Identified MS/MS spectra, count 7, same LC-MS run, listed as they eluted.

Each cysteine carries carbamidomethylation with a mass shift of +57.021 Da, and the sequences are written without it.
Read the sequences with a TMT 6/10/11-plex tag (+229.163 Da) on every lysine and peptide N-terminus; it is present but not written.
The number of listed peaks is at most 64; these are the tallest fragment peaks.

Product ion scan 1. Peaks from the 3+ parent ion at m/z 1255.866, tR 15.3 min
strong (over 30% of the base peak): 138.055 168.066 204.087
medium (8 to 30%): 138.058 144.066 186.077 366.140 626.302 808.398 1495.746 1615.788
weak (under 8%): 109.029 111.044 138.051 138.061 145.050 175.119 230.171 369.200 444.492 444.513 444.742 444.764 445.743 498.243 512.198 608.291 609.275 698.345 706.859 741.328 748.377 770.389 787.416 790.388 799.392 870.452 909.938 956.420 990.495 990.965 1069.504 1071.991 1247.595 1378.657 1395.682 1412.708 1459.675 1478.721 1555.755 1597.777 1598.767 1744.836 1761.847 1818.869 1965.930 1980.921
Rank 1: NLSQDQEHGR, glycosylated (about 2353 Da of glycan, composition uncertain) [90%]
Ion assignments: 175.12 is y1 +R; 369.20 is y3 +HG; 498.24 is y4 +E; 626.30 is y5 +Q; 741.33 is y6 +D; 956.42 is y8 +SQ; 1069.50 is y9 +L; 787.42 is b5; 608.29 is y5-H2O; 609.28 is y5-NH3; 770.39 is b5-NH3; 138.06 is ox HexNAc fragment; 144.07 is ox HexNAc fragment; 168.07 is ox HexNAc-2H2O; 186.08 is ox HexNAc-H2O; 204.09 is ox HexNAc; 366.14 is ox HexHexNAc; 706.86 is Y0²⁺; 808.40 is Y1²⁺; 909.94 is Y2²⁺; 990.97 is Y3²⁺; 1071.99 is Y4²⁺; 1412.71 is Y0; 1615.79 is Y1; 1818.87 is Y2; 1980.92 is Y3; 230.17 is tag ion

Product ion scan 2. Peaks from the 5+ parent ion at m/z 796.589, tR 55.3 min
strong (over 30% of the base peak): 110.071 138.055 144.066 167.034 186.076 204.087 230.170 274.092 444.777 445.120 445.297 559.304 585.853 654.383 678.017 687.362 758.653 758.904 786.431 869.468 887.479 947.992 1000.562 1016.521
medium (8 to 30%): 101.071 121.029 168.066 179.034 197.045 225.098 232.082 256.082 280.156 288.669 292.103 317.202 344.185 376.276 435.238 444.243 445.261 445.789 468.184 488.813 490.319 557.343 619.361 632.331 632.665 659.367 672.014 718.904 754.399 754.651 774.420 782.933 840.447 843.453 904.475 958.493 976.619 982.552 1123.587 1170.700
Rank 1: SQNQVTIHSQDQEHGHKENK with O-linked sugar of composition HexNAc1Hex1NeuAc2 (+947.323 Da) (unlocalised) [90%]
Ion assignments: 376.28 is y1 +K; 490.32 is y2 +N; 619.36 is y3 +E; 976.62 is y4 +K; 488.81 is y4²⁺; 557.34 is y5²⁺ +H; 1170.70 is y6 +G; 585.85 is y6²⁺; 654.38 is y7²⁺ +H; 718.90 is y8²⁺ +E; 782.93 is y9²⁺ +Q; 840.45 is y10²⁺ +D; 904.48 is y11²⁺ +Q; 947.99 is y12²⁺ +S; 632.33 is y12³⁺; 1016.52 is y13²⁺ +H; 678.02 is y13³⁺; 1123.59 is y15²⁺ +TI; 317.20 is b1 +S; 445.26 is b2 +Q; 559.30 is b3 +N; 687.36 is b4 +Q; 786.43 is b5 +V; 887.48 is b6 +T; 1000.56 is b7 +I; 774.42 is y9-NH3²⁺; 869.47 is b6-H2O; 982.55 is b7-H2O; 659.37 is a4; 138.06 is ox HexNAc fragment; 144.07 is ox HexNAc fragment; 168.07 is ox HexNAc-2H2O; 186.08 is ox HexNAc-H2O; 204.09 is ox HexNAc; 274.09 is ox NeuAc-H2O; 292.10 is ox NeuAc; 758.65 is Y0⁴⁺; 225.10 is int HS; 468.18 is int HSQD; 101.07 is Imm-Q; 110.07 is Imm-H; 230.17 is tag ion; 632.67 is y12³⁺+i; 758.90 is Y0⁴⁺+i

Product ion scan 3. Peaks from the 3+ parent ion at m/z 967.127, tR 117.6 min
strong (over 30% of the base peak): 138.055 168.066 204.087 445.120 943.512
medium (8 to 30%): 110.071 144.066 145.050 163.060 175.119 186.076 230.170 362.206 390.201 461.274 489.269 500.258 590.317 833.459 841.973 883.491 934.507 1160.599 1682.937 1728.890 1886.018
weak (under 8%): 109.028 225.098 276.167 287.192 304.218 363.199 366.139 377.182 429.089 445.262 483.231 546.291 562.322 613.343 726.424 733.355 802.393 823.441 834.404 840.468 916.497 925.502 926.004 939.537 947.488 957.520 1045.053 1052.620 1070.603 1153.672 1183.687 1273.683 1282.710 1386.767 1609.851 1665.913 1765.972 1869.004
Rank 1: GN[Glycan:HexNAc2Hex5]ETIVNLIHSTR [90%]
Modified residues: an N-glycan of composition HexNAc2Hex5 on N2; Chemical formula: C115[13C]4H200N23[15N]O58; Share of listed intensity explained: 57%; Source protein: Carboxypeptidase E (CPE, P16870)
Ion assignments: 175.12 is y1 +R; 276.17 is y2 +T; 363.20 is y3 +S; 500.26 is y4 +H; 613.34 is y5 +I; 726.42 is y6 +L; 840.47 is y7 +N; 939.54 is y8 +V; 1052.62 is y9 +I; 1153.67 is y10 +T; 1282.71 is y11 +E; 287.19 is b1 +G; 957.52 is b7; 1070.60 is b8 +L; 1183.69 is b9 +I; 483.23 is y4-NH3; 823.44 is y7-NH3; 138.06 is ox HexNAc fragment; 144.07 is ox HexNAc fragment; 168.07 is ox HexNAc-2H2O; 186.08 is ox HexNAc-H2O; 204.09 is ox HexNAc; 366.14 is ox HexHexNAc; 841.97 is Y0²⁺; 943.51 is Y1²⁺; 1045.05 is Y2²⁺; 1682.94 is Y0; 1886.02 is Y1; 225.10 is int HS; 110.07 is Imm-H; 230.17 is tag ion

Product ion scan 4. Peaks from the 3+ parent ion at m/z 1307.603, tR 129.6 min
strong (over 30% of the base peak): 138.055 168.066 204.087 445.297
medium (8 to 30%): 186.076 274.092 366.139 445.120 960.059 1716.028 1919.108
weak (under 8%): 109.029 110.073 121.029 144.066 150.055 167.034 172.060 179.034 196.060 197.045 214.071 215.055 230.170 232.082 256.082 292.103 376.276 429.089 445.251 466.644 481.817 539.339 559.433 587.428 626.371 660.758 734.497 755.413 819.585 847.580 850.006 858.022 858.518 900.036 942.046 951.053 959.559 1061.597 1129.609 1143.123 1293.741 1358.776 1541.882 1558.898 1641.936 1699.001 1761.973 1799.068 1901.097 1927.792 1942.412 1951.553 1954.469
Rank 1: KFLN[Glycan:HexNAc4Hex5NeuAc2]ESYK [90%]
Modified residues: an N-glycan of composition HexNAc4Hex5NeuAc2 on N4; Chemical formula: C156[13C]12H269N20[15N]3O81; Share of listed intensity explained: 66%; Source protein: Prostatic acid phosphatase (ACP3, P15309)
Ion assignments: 376.28 is y1 +K; 539.34 is y2 +Y; 626.37 is y3 +S; 755.41 is y4 +E; 1129.61 is y7 +FLN; 587.43 is b1 +K; 734.50 is b2 +F; 847.58 is b3 +L; 559.43 is a1; 819.59 is a3; 138.06 is ox HexNAc fragment; 144.07 is ox HexNAc fragment; 168.07 is ox HexNAc-2H2O; 186.08 is ox HexNAc-H2O; 204.09 is ox HexNAc; 274.09 is ox NeuAc-H2O; 292.10 is ox NeuAc; 366.14 is ox HexHexNAc; 858.52 is Y0²⁺; 960.06 is Y1²⁺; 1061.60 is Y2²⁺; 1716.03 is Y0; 1919.11 is Y1; 230.17 is tag ion

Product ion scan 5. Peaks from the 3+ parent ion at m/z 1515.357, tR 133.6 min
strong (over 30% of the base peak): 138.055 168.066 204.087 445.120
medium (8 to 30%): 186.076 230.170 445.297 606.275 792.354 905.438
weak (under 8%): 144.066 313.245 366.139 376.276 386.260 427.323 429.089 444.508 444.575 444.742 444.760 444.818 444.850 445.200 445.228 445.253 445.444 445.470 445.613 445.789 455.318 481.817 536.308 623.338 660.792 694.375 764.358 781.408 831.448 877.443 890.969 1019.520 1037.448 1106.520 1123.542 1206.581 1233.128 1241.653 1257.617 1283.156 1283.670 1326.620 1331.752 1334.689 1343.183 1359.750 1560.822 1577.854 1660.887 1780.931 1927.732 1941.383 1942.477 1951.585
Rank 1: TCDWLPKPNMSASCK with an N-glycan of about 2061 Da, composition not settled, taking the precursor as the M+1 isotope peak [90%]
Ion assignments: 376.28 is y1 +K; 536.31 is y2 +C; 623.34 is y3 +S; 694.38 is y4 +A; 781.41 is y5 +S; 1123.54 is y8 +PNM; 1577.85 is y10 +PK; 606.28 is b3 +TCD; 792.35 is b4 +W; 905.44 is b5 +L; 1359.75 is b7 +PK; 1106.52 is y8-NH3; 1560.82 is y10-NH3; 764.36 is a4; 877.44 is a5; 1331.75 is a7; 138.06 is ox HexNAc fragment; 144.07 is ox HexNAc fragment; 168.07 is ox HexNAc-2H2O; 186.08 is ox HexNAc-H2O; 204.09 is ox HexNAc; 366.14 is ox HexHexNAc; 1241.65 is Y0²⁺; 1343.18 is Y1²⁺; 427.32 is int PK-CO; 455.32 is int PK; 230.17 is tag ion

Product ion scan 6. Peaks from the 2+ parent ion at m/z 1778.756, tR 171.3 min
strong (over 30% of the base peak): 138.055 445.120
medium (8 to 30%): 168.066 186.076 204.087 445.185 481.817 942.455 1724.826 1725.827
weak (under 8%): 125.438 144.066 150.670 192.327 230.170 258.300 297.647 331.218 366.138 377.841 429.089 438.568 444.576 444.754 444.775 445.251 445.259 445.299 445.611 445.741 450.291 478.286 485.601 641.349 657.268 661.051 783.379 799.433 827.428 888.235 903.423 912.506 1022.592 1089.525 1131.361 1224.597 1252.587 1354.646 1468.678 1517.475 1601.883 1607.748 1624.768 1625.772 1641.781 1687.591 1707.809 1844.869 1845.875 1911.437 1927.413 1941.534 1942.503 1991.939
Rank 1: TFYWDFYTNR plus an N-glycan near 1915 Da; its composition is open [90%]
Ion assignments: 331.22 is b1 +T; 478.29 is b2 +F; 641.35 is b3 +Y; 827.43 is b4 +W; 942.46 is b5 +D; 1089.53 is b6 +F; 1252.59 is b7 +Y; 450.29 is a2; 799.43 is a4; 1224.60 is a7; 138.06 is ox HexNAc fragment; 144.07 is ox HexNAc fragment; 168.07 is ox HexNAc-2H2O; 186.08 is ox HexNAc-H2O; 204.09 is ox HexNAc; 366.14 is ox HexHexNAc; 1641.78 is Y0; 1844.87 is Y1; 230.17 is tag ion; 1845.88 is Y1+i

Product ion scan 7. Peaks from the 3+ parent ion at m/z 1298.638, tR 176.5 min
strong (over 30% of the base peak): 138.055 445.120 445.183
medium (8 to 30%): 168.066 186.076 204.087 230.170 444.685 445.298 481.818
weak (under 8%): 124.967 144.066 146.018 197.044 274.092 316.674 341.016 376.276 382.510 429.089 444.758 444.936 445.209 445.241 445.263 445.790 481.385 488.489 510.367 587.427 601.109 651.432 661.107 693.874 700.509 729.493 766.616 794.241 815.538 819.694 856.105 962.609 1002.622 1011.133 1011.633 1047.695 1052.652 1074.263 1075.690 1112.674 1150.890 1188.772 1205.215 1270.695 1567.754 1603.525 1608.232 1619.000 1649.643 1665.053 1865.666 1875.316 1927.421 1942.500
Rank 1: KLDFIILNETK with an N-glycan of about 1873 Da, composition not settled [90%]
Ion assignments: 376.28 is y1 +K; 587.43 is b1 +K; 700.51 is b2 +L; 815.54 is b3 +D; 962.61 is b4 +F; 1075.69 is b5 +I; 1188.77 is b6 +I; 651.43 is b7²⁺ +L; 1047.70 is a5; 138.06 is ox HexNAc fragment; 144.07 is ox HexNAc fragment; 168.07 is ox HexNAc-2H2O; 186.08 is ox HexNAc-H2O; 204.09 is ox HexNAc; 274.09 is ox NeuAc-H2O; 1011.13 is Y0²⁺; 1112.67 is Y1²⁺; 230.17 is tag ion; 1011.63 is Y0²⁺+i

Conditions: Species sampled: Homo sapiens. The study sought seminal plasma proteome signatures of infertile men grouped by semen parameters (normozoospermic, asthenozoospermic, oligozoospermic, azoospermic; 4 each). It used TMT 10-plex quantification in two multiplex pools, each with 8 patient samples plus a pooled internal control, and analysed stable-protein pairs. The single deposited run is one multiplexed pool mixing several patient groups. Cell-free seminal plasma; reduction with TCEP, alkylation with IAA, acetone precipitation, trypsin digestion; TMT 10-plex labelling, C18 clean-up; nano-LC C18 320 min gradient on LTQ-Orbitrap Velos, positive mode, top-50 HCD MS2. Conditions of this sample: material: seminal plasma. The digestion used trypsin. Setup: LTQ Orbitrap Velos, HCD.